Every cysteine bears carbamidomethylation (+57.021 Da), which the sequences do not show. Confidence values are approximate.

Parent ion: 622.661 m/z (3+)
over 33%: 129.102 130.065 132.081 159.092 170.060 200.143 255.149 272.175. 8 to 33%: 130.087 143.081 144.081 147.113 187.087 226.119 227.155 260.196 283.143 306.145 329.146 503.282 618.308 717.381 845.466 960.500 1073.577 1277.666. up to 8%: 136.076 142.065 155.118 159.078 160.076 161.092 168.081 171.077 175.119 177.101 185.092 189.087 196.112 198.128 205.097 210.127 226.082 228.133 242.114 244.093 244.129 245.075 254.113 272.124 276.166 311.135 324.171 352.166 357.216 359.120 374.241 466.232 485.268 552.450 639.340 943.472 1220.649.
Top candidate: WLSTTGFLDKVDENLK - confident
Mods: none
Elemental formula: C85H132N20O27
Explained intensity: 53%
Backbone bonds with an ion: 11 of 15
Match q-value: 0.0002
Source protein: Isocitrate dehydrogenase [NADP] (HYPDE_33618, N0BCY6)
Marked peaks: y1 (147.113), y2 (260.196), y3 (374.241), y4 (503.282), y5 (618.308), y6 (717.381), y7 (845.466), y8 (960.500), y9 (1073.577), y10 (1220.649), y11 (1277.666), y11 2+ (639.340), y1-H2O (129.102), y1-NH3 (130.087), y3-NH3 (357.216), y4-H2O (485.268), y8-NH3 (943.472), a2 (272.175), TG internal (159.078), ST-CO internal (161.092), ST-H2O internal (171.077), GF-CO internal (177.101), ST internal (189.087), GF internal (205.097), EN-H2O internal (226.082), NL internal (228.133), EN internal (244.093), DK internal (244.129), DE internal (245.075), TGF internal (306.145), DEN internal (359.120), imm. W (159.092)

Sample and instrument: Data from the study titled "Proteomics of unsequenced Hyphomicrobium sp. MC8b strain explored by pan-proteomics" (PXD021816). The sample material stems from Hyphomicrobium sp. MC8b. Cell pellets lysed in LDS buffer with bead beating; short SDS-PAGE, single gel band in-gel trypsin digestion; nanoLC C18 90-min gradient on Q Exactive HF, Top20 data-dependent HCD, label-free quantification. Conditions of this sample: strain: MC8b; material: cells; medium: mineral minimal medium; time: exponential phase; genome: PRJEB40967. The digesting enzyme was trypsin. Measured on Q Exactive HF.